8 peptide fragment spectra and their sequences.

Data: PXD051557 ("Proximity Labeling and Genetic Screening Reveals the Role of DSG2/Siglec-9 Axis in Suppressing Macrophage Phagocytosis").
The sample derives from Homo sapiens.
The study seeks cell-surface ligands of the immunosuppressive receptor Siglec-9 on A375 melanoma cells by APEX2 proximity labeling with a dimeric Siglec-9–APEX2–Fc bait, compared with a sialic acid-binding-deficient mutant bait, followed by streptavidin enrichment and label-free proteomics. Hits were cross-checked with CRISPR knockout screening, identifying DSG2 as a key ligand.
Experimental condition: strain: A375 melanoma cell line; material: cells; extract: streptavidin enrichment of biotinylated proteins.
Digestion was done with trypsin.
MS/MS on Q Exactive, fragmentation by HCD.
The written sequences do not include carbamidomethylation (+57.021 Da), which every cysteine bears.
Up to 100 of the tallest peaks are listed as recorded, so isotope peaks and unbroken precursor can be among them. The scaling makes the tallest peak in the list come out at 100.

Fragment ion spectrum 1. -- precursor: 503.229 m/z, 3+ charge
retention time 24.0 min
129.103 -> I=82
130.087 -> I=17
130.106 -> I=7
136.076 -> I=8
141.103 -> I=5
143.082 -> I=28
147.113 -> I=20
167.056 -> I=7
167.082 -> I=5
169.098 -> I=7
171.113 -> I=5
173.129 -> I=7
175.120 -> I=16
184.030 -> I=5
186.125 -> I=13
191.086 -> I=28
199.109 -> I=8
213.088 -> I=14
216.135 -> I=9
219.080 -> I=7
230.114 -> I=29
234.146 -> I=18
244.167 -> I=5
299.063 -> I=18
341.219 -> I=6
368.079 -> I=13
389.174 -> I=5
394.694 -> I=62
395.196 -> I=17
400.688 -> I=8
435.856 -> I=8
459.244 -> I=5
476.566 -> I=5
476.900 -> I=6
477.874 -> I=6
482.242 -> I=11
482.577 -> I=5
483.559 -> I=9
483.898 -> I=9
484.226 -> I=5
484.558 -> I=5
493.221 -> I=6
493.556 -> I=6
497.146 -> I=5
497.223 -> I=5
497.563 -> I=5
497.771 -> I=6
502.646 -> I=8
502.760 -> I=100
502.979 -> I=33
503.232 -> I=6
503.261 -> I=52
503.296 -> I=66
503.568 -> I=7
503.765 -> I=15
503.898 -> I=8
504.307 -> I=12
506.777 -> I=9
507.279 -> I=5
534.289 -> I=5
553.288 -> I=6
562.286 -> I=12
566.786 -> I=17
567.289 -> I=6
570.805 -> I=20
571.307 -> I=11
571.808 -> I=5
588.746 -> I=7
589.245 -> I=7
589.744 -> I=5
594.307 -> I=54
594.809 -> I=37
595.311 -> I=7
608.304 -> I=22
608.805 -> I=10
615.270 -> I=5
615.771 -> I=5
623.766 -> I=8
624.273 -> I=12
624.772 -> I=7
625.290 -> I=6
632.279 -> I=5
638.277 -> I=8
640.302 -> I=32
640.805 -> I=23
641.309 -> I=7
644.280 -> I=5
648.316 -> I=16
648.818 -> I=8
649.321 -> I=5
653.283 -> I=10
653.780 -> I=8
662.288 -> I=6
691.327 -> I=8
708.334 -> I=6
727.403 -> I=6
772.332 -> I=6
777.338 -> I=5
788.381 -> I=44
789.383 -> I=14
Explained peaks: y1-18 (129.103), y1 (147.113), y10^2 (570.805), y2 (234.146), y1-17 (130.087), b2 (186.125), b3 (368.079), y10^2 M+1 (571.307), y9^2 (506.777), y2-18 (216.135), precursor^3 M+2 (503.898), y1-18 M+1 (130.106), b2-17 (169.098), precursor^3 M+1 (503.568), y7 (727.403), precursor^3 (503.232), y9-18^2 (497.771), y10^2 M+2 (571.808), y12^3 (484.226), y12^3 M+1 (484.558), precursor-18^3 (497.223), y9^2 M+1 (507.279)
Hits:
#1 GKEQERPPEAVSK with an iron(III) ion in place of three protons (+52.911 Da); the site is not settled, probability 90%
Observed mass: 1506.665 Da

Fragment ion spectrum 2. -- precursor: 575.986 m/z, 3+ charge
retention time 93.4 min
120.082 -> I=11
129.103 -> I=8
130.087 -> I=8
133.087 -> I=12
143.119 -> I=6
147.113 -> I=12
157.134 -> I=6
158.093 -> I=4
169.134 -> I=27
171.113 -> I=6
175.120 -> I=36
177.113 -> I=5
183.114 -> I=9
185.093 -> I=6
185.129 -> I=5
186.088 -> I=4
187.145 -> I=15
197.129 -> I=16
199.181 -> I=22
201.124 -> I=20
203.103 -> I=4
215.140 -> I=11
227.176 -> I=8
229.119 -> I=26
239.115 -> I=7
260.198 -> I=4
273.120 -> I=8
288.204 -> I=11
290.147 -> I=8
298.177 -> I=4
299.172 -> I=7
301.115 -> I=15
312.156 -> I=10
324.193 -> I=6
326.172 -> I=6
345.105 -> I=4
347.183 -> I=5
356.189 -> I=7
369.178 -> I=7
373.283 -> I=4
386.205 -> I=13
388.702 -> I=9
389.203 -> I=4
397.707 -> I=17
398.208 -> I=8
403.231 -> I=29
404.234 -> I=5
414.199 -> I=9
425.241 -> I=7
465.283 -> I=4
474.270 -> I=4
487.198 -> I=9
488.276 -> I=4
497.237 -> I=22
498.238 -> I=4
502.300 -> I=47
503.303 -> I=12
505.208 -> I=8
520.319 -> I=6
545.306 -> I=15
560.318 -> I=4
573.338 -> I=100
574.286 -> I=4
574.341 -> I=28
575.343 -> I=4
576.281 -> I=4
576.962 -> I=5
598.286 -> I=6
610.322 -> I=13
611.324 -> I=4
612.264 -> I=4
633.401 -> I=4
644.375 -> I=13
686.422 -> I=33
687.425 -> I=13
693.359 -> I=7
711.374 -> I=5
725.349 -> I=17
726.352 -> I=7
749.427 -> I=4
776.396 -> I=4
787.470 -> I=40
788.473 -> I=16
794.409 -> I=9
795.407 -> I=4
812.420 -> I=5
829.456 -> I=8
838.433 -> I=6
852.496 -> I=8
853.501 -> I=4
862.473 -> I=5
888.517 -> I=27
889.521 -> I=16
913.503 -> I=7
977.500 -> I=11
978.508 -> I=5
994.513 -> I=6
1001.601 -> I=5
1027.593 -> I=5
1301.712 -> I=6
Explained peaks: y5 (573.338), y4 (502.300), y7 (787.470), y1 (175.120), y6 (686.422), y3 (403.231), y5 M+1 (574.341), y8 (888.517), PV-28 internal (169.134), b2 (229.119), PVN[+0.9840]GQ internal (497.237), a2 (201.124), b7 (725.349), y7 M+1 (788.473), PV internal (197.129), y8 M+1 (889.521), IT-28 internal (187.145), N[+0.9840]GQ internal (301.115), y6 M+1 (687.425), y3-17 (386.205), PVN[+0.9840]GQI internal (610.322), y4 M+1 (503.303), IT internal (215.140), DPV internal (312.156), N[+0.9840]GQI internal (414.199), y2 (290.147), y2-17 (273.120), b4 (425.241), GQI internal (299.172), b7 M+1 (726.352), PVN[+0.9840]G internal (369.178), TT-18 internal (185.093), AV internal (171.113), AV-28 internal (143.119), y12 (1301.712), b3 (326.172), IA-28 internal (157.134), b8 (838.433), y9 (1001.601), IA internal (185.129), y3 M+1 (404.234), y5 M+2 (575.343), PVN[+0.9840]GQI internal M+1 (611.324), PVN[+0.9840]GQ internal M+1 (498.238), GQ internal (186.088), a3 (298.177), y1-17 (158.093), TT internal (203.103), y14^2 (749.427)
Hits:
#1 IDPVN[+0.9840]GQITTIAVLDR, probability 95%
Monoisotopic mass: 1724.9309 Da; Observed mass: 1724.936 Da

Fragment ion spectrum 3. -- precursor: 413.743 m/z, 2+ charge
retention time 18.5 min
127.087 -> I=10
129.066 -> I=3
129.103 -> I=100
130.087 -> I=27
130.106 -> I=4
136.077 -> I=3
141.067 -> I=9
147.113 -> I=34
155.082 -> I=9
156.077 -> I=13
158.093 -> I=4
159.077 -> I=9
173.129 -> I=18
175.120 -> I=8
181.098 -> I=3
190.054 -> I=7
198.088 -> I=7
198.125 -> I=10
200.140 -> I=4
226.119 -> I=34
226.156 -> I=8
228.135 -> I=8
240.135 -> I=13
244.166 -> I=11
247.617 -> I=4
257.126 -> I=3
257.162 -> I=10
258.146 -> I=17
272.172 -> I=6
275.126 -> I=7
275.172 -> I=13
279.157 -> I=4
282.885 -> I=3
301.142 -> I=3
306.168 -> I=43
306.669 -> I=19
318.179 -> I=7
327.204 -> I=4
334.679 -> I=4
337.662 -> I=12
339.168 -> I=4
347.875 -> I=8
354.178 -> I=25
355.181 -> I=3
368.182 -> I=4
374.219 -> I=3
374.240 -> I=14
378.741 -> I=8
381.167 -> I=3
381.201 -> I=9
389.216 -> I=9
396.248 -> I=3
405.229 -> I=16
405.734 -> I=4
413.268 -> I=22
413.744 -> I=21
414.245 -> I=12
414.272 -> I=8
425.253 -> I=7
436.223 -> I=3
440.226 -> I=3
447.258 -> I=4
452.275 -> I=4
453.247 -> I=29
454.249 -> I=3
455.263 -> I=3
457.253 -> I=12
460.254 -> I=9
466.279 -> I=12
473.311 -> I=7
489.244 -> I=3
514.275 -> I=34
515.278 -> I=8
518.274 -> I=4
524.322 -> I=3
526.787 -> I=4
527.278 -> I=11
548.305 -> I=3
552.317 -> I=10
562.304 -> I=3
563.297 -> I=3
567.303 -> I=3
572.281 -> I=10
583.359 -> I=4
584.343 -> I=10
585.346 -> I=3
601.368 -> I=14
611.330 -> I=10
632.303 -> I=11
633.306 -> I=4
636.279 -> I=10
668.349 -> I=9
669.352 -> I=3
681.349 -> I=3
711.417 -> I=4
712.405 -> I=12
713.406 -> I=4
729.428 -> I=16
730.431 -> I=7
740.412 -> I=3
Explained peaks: y1-18 (129.103), b2 (226.119), y1 (147.113), b4 (453.247), y1-17 (130.087), b3 (354.178), precursor^2 (413.744), y2-17 (258.146), precursor-17^2 (405.229), y6 (729.428), y3 (374.240), y5 (601.368), y2 (275.172), precursor^2 M+1 (414.245), y6-17 (712.405), b5 (552.317), a2 (198.125), y2-18 (257.162), y5-17 (584.343), a4 (425.253), y4 (473.311), y6 M+1 (730.431), y1-18 M+1 (130.106), QVV internal (327.204), y6-17 M+1 (713.406), precursor-17^2 M+1 (405.734), b4-17 (436.223), b4 M+1 (454.249), b3 M+1 (355.181), a5 (524.322), QQVV internal (455.263), y5-17 M+1 (585.346)
Hits:
#1 PQQVVQK, probability 99%
Monoisotopic mass: 825.4709 Da; Observed mass: 825.471 Da; Specificity: one end was not made by the enzyme

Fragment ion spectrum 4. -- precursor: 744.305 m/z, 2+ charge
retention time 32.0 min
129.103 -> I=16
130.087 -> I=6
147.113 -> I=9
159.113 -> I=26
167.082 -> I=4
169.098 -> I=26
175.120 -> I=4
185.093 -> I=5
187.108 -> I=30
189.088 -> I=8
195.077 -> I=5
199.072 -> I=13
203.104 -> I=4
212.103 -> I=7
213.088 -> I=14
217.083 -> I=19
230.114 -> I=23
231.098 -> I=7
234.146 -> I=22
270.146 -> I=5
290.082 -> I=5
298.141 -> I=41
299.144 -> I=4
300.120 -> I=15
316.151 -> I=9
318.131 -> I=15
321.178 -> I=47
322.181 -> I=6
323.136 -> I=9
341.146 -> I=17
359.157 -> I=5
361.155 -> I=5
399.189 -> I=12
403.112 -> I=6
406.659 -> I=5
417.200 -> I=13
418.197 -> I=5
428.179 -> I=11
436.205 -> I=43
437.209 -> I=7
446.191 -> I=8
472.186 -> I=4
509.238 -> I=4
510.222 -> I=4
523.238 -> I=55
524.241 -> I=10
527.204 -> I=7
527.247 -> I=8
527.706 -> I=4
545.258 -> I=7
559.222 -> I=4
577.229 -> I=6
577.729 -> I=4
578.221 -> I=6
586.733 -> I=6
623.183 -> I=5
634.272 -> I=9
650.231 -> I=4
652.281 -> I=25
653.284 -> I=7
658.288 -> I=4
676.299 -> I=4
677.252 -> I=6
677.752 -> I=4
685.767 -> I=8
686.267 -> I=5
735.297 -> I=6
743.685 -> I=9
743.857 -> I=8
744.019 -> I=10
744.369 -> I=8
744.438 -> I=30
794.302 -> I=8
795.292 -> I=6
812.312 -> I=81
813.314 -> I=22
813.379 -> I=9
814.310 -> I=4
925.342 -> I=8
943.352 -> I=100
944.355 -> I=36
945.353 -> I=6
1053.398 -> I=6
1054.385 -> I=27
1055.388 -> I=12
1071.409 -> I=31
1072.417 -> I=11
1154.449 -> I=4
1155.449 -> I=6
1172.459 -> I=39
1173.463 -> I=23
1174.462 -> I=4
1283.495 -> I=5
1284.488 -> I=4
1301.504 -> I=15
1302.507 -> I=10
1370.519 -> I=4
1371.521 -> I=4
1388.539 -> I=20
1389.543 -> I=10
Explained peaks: y8 (943.352), y7 (812.312), y5 (523.238), y3 (321.178), y4 (436.205), b3-18 (298.141), y10 (1172.459), y8 M+1 (944.355), y9 (1071.409), b2 (187.108), y9-17 (1054.385), a2 (159.113), b2-18 (169.098), y6 (652.281), y10 M+1 (1173.463), TQ internal (230.114), y7 M+1 (813.314), y2 (234.146), y12 (1388.539), SE internal (217.083), ETQ-18 internal (341.146), y1-18 (129.103), y11 (1301.504), y6-17^2 (318.131), ET-18 internal (213.088), b4 (417.200), SE-18 internal (199.072), b4-18 (399.189), y9-17 M+1 (1055.388), y9 M+1 (1072.417), y12 M+1 (1389.543), y11 M+1 (1302.507), y5 M+1 (524.241), y6-18 (634.272), y1 (147.113), b3 (316.151), y8-18 (925.342), y7-18 (794.302), y12-18^2 (685.767), SETQ internal (446.191), b5-18 (527.247), SE-28 internal (189.088), y9-18^2 (527.204), ET internal (231.098), b5 (545.258), y6 M+1 (653.284), y4 M+1 (437.209), TQ-18 internal (212.103), y8 M+2 (945.353), y7-17 (795.292), y10^2 (586.733), precursor-18^2 (735.297), y10-17^2 (578.221), y9-18 (1053.398), y1-17 (130.087), y3 M+1 (322.181), y10-18 M+1 (1155.449), y12-18^2 M+1 (686.267), ETQ internal (359.157), CE internal (290.082), y4-18 (418.197), y11-18 (1283.495), y7^2 (406.659), TQM internal (361.155), b6-18 (658.288), y9-18^2 M+1 (527.706), ET-28 internal (203.104), y12-17 (1371.521), y12-18 (1370.519), y10-18 (1154.449), b3-18 M+1 (299.144), y10 M+2 (1174.462), y11-18 M+1 (1284.488), y7 M+2 (814.310), b6 (676.299)
Hits:
#1 VSETQMCESN[+0.9840]SSK, probability 99%
Monoisotopic mass: 1486.5916 Da; Observed mass: 1486.595 Da

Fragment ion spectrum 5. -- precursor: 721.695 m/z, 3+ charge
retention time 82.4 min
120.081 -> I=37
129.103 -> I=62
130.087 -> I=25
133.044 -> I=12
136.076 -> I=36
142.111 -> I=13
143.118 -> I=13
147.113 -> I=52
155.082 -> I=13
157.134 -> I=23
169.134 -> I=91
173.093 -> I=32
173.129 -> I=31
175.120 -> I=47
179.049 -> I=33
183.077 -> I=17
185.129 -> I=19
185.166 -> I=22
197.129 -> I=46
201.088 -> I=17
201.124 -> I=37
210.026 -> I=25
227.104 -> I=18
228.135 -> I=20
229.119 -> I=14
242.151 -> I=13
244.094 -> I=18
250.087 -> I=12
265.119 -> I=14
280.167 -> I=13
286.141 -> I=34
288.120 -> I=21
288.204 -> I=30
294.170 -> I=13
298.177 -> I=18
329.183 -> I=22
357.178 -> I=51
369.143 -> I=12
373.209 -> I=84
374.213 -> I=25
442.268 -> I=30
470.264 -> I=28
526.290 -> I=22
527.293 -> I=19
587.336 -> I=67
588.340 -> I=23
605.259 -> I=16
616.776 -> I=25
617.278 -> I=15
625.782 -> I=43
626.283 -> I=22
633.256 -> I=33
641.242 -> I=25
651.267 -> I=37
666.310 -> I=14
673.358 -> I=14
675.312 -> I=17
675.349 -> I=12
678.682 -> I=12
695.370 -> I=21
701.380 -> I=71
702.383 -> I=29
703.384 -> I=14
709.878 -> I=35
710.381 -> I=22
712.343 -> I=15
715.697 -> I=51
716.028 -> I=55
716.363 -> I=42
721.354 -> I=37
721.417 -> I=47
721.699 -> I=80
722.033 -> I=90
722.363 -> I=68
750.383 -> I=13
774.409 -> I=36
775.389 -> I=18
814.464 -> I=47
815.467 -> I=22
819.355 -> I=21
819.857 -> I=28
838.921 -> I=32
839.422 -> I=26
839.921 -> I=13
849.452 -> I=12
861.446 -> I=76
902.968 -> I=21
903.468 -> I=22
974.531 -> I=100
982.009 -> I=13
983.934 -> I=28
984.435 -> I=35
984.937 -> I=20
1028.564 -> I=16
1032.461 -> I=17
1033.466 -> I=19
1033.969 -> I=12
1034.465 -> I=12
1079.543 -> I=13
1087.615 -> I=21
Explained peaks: precursor^3 M+1 (722.033), precursor^3 (721.699), y6 (701.380), precursor^3 M+2 (722.363), y5 (587.336), precursor-18^3 M+1 (716.028), precursor-18^3 (715.697), y7 (814.464), y1 (175.120), b12^2 (625.782), precursor-18^3 M+2 (716.363), ADV internal (286.141), y15^2 (838.921), a2 (173.093), y2 (288.204), y6 M+1 (702.383), y15^2 M+1 (839.422), b12-18^2 (616.776), y5 M+1 (588.340), b12^2 M+1 (626.283), y7 M+1 (815.467), y16^2 M+1 (903.468), y16^2 (902.968), TAD internal (288.120), PVT internal (298.177), b13^2 (675.312), b2 (201.088), b2-18 (183.077), y9 (1028.564), b12-18^2 M+1 (617.278), y6 M+2 (703.384), b13-18^2 (666.310), y18^2 (982.009), PVT-18 internal (280.167), y5^2 (294.170), y15^2 M+2 (839.921), y19^3 (678.682)
Hits:
#1 EAGTKEEPVTADVINPMALR, carrying a sodium ion in place of a proton (+21.982 Da) at an undetermined site, probability 90%
Observed mass: 2162.063 Da

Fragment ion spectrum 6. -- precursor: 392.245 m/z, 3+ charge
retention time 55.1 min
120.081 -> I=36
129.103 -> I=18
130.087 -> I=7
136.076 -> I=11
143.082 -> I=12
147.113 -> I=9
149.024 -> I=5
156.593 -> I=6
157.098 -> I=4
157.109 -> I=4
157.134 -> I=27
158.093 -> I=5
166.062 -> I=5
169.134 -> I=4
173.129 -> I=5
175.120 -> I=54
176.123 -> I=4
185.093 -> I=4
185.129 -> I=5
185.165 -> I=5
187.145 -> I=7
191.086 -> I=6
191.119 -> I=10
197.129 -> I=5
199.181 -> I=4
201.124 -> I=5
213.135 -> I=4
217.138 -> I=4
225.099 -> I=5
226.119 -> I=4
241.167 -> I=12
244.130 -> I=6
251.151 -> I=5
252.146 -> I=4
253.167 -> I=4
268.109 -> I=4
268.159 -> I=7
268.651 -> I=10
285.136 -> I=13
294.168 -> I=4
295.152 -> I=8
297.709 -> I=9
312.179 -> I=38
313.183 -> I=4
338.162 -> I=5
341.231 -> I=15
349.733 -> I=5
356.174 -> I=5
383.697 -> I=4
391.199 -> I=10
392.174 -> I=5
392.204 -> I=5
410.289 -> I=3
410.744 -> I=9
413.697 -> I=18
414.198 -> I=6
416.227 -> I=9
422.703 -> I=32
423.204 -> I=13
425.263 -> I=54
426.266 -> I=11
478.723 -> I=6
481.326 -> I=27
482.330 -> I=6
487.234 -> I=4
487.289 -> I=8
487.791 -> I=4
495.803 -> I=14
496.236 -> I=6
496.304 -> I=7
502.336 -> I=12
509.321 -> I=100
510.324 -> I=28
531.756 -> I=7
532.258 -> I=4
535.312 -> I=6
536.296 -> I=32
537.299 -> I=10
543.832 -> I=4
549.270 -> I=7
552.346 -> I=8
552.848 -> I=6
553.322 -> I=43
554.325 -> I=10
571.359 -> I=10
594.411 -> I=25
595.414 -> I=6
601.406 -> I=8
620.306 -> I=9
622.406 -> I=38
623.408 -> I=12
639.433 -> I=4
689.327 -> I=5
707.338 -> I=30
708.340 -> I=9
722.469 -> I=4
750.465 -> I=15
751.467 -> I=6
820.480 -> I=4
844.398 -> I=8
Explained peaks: b5 (509.321), y1 (175.120), y3 (425.263), y4 (553.322), y2 (312.179), b6 (622.406), y4-17 (536.296), b5 M+1 (510.324), a2 (157.134), a5 (481.326), a6 (594.411), b7 (750.465), b3 (341.231), y8^2 (495.803), b6 M+1 (623.408), y3 M+1 (426.266), y4 M+1 (554.325), y4-17^2 (268.651), y4-17 M+1 (537.299), y9^2 (552.346), y2-17 (295.152), y8-17^2 (487.289), y8^2 M+1 (496.304), y2^2 (156.593), a5 M+1 (482.330), a6 M+1 (595.414), b7 M+1 (751.467), y9^2 M+1 (552.848), y4-18 (535.312), b2 (185.129), IH internal (251.151), y1-17 (158.093), y3^2 (213.135), a7 (722.469), y1 M+1 (176.123), y8-17^2 M+1 (487.791), y2-18 (294.168), y2 M+1 (313.183), y1-18 (157.109), y9-17^2 (543.832)
Hits:
#1 AIRPAIQIHR, probability 99%
Monoisotopic mass: 1173.7095 Da; Observed mass: 1173.713 Da; Specificity: one end was not made by the enzyme

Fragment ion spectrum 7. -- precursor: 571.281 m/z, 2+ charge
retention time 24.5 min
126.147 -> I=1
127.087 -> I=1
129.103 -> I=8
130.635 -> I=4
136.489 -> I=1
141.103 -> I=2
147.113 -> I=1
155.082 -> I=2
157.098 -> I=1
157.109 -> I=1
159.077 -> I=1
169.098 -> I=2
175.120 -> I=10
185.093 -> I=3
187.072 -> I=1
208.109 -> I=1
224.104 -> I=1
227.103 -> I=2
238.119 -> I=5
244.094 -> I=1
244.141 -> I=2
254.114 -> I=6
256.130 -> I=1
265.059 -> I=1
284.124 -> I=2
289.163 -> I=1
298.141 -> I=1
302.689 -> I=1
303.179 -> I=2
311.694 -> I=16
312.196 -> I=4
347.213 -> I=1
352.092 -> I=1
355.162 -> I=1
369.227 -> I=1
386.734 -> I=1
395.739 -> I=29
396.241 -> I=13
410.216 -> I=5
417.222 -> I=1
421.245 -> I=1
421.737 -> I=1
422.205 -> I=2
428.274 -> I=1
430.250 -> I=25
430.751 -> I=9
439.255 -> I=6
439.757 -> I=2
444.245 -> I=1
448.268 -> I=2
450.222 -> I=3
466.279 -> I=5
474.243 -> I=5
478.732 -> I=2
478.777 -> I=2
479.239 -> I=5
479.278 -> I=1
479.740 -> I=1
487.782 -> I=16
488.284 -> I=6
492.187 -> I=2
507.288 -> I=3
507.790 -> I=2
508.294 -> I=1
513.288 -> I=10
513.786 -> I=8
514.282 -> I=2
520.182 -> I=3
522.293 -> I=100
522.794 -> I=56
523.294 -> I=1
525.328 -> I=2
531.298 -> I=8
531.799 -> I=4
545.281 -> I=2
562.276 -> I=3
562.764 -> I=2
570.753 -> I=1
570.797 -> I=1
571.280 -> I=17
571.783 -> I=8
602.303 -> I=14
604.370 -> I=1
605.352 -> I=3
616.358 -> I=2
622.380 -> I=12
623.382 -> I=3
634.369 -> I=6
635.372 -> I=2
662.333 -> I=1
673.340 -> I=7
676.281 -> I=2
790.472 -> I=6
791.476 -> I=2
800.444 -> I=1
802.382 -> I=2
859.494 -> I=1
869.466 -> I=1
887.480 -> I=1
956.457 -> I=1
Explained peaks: precursor-98^2 (522.293), precursor-98^2 M+1 (522.794), y7^2 (395.739), y8-98^2 (430.250), precursor^2 (571.280), y5^2 (311.694), y7^2 M+1 (396.241), y5 (622.380), y1 (175.120), y8-98^2 M+1 (430.751), precursor^2 M+1 (571.783), b3-98 (254.114), y7 (790.472), y8^2 (479.239), y5^2 M+1 (312.196), y5 M+1 (623.382), b2 (185.093), b5 (520.182), precursor-18^2 (562.276), y5-17 (605.352), b5-98 (422.205), y7 M+1 (791.476), PPPR internal (448.268), precursor-17^2 (562.764), a5 (492.187), y4 (525.328), PA internal (169.098), y5-17^2 (303.179), y9-98^2 (478.777), PAPPPR internal (616.358), PA-28 internal (141.103), b9-98 (869.466), y6^2 (347.213), y8^2 M+1 (479.740), precursor-98^2 M+2 (523.294), a2 (157.098), PS[+79.9663] internal (265.059), y1-18 (157.109), y3 (428.274), y8-98 (859.494), b3 (352.092), y9-98^2 M+1 (479.278)
Hits:
#1 SPS[+79.9663]PAPPPRR, probability 98%
Monoisotopic mass: 1140.5441 Da; Observed mass: 1140.547 Da

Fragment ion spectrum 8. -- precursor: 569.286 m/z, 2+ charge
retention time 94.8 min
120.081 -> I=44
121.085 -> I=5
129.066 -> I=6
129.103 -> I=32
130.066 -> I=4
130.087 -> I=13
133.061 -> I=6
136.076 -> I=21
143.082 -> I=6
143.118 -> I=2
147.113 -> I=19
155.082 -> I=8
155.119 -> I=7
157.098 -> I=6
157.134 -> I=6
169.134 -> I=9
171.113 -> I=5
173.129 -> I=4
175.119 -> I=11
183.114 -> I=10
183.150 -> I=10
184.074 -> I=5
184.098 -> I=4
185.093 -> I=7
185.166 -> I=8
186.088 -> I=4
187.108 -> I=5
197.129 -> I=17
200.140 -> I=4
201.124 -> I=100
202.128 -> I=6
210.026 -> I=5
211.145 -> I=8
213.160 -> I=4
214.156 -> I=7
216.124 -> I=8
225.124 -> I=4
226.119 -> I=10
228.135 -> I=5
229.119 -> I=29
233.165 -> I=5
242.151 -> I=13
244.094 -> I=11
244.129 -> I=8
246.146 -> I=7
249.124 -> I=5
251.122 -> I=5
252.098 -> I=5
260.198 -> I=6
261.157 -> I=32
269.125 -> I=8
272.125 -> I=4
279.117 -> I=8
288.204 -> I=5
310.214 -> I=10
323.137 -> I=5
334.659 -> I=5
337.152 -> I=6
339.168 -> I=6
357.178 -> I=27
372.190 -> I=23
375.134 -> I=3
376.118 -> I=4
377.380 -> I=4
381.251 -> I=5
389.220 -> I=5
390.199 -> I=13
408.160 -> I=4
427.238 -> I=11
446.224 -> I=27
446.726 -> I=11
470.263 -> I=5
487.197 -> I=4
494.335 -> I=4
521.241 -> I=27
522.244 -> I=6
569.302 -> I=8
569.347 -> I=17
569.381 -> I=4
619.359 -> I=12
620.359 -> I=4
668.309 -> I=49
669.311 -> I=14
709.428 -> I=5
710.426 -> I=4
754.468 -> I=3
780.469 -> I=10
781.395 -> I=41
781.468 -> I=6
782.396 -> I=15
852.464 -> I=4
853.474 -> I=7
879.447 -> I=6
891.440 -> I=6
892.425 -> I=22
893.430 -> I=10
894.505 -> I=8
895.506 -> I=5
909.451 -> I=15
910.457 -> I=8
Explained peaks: a2 (201.124), y5 (668.309), imm. F (120.081), y6 (781.395), y2 (261.157), y1-18 (129.103), b2 (229.119), b3 (357.178), y7-18^2 (446.224), y4 (521.241), y3-18 (372.190), y7-17 (892.425), y1 (147.113), y6 M+1 (782.396), y7 (909.451), y5 M+1 (669.311), y3 (390.199), y1-17 (130.087), LQ internal (242.151), EN internal (244.094), y7-18^2 M+1 (446.726), y7-17 M+1 (893.430), y2-17 (244.129), y7 M+1 (910.457), FM internal (279.117), LQ-28 internal (214.156), y7-18 (891.440), b3-18 (339.168), a2 M+1 (202.128), y4 M+1 (522.244), b4 (470.263), FM-28 internal (251.122), QLF internal (389.220), imm. F M+1 (121.085), y5^2 (334.659), FME internal (408.160), MEN internal (375.134)
Hits:
#1 N[+0.9840]LQLFMENK, probability 99%
Monoisotopic mass: 1136.5536 Da; Observed mass: 1136.557 Da